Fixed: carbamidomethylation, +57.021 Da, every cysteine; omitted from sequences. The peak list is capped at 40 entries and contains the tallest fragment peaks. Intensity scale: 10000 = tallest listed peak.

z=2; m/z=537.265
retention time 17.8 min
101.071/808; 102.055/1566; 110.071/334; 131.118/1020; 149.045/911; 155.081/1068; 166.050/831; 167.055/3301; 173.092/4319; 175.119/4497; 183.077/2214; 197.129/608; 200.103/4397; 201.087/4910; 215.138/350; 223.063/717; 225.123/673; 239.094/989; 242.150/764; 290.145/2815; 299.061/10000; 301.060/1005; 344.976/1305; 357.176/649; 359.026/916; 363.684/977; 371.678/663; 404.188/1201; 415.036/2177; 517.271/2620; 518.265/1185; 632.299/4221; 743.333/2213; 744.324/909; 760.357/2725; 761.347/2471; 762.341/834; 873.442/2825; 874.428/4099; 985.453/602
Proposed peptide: AQLQ(+0.98)DLNDR 0.95
Elemental formula: C43H72N14O18
Calculated monoisotopic mass: 1072.5149 Da
Intensity explained: 40%
Protein: Neurofilament light polypeptide (NEFL, P07196)
Position in protein: 92-100
Organism: Homo sapiens
Precursor neutral mass: 1072.515 Da
Order not fixed by the main ion series: A1-Q2
Explained peaks: 101.071 [imm(Q)] | 175.119 [y1] | 183.077 [b2-NH3] | 200.103 [b2] | 290.145 [y2] | 404.188 [y3] | 517.271 [y4] | 632.299 [y5] | 743.333 [y6-H2O] | 761.347 [y6] | 874.428 [y7] | 985.453 [y8-NH3]

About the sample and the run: Sample species: Homo sapiens. Conditions of this sample: run type: fraction series; material: post-mortem brain tissue; clinical group: dementia; fraction: ERLIC fraction 09. The peptides result from digestion with trypsin. The experiment used HCD for fragmentation.